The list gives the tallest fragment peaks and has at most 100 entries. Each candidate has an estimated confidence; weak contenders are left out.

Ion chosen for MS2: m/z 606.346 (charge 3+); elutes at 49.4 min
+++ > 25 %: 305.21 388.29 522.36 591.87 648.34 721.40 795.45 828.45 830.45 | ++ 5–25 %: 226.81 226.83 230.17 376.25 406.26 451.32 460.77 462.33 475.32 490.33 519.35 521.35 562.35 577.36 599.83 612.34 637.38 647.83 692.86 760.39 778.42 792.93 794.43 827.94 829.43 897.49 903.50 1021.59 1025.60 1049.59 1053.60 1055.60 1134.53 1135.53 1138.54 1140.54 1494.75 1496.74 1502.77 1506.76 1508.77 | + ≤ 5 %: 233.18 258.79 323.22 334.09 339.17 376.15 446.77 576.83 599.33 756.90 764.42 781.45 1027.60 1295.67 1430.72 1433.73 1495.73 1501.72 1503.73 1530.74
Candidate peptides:
#1 [+304.2071]-AVSMARPYN[+0.9840]AK[+304.2071] [0.99]
Chemical formula: C68[13C]14H135N17[15N]4O22S; Matched intensity: 30%; Bond coverage: 8 of 10; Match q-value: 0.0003; Observed mass: 1816.016 Da
Ion assignments: y1 +K[+304.2071] at 451.32 | y2 +A at 522.36 | y3 +N[+0.9840] at 637.38 | y5 +PY at 897.49 | y6 +R at 1053.60 | y10^2 at 721.40 | b1 +[+304.2071]-A at 376.25 | b2 +V at 475.32 | b3 +S at 562.35 | b5 +MA at 764.42 | b6^2 +R at 460.77 | b9 +PYN[+0.9840] at 1295.67 | b9^2 at 648.34 | b6-NH3 at 903.50 | int. PYN[+0.9840] at 376.15 | cleaved tag at 305.21

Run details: Digested with trypsin. The mass spectrometer was Orbitrap Fusion Lumos.